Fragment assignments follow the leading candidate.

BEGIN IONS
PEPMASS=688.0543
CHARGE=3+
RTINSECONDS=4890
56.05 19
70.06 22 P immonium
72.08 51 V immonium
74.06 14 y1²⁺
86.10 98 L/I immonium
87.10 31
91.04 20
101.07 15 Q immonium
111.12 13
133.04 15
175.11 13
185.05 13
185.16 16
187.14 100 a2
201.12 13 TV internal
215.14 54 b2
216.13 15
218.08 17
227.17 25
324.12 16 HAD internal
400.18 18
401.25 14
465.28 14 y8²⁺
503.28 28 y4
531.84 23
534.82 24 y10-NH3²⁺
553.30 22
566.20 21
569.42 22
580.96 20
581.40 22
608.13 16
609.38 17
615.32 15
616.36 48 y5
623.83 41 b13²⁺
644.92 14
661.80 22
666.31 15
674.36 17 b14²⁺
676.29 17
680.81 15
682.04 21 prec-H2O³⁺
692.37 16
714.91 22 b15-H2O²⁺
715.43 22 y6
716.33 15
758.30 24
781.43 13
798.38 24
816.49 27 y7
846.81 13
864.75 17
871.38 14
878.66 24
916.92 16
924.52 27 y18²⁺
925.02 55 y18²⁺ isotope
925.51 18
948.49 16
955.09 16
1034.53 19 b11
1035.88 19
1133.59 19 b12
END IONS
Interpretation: TIGLATHADPGVLTVLIQDK
Probability correct: 90%
Alternatives: nothing close
PTMs: none
Molecular formula: C92H156N24O29
Calculated mass: 2061.1470 Da
Precursor error: -2.9 ppm
Bonds covered: 8 of 19
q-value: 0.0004
Protein: 1-aminocyclopropane-1-carboxylate oxidase-1-like protein (L484_004435, W9S808)
Protein positions: 225-244
Precursor neutral mass: 2061.141 Da
Stretches of unproven order: T1-I2, G3-G11, I17-D19

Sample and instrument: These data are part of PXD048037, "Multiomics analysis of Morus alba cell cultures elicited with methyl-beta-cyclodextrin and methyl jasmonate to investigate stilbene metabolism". The sample derives from Morus alba. For digestion, trypsin was used. The spectra come from 6550 iFunnel Q-TOF LC/MS, and fragmentation was by CID.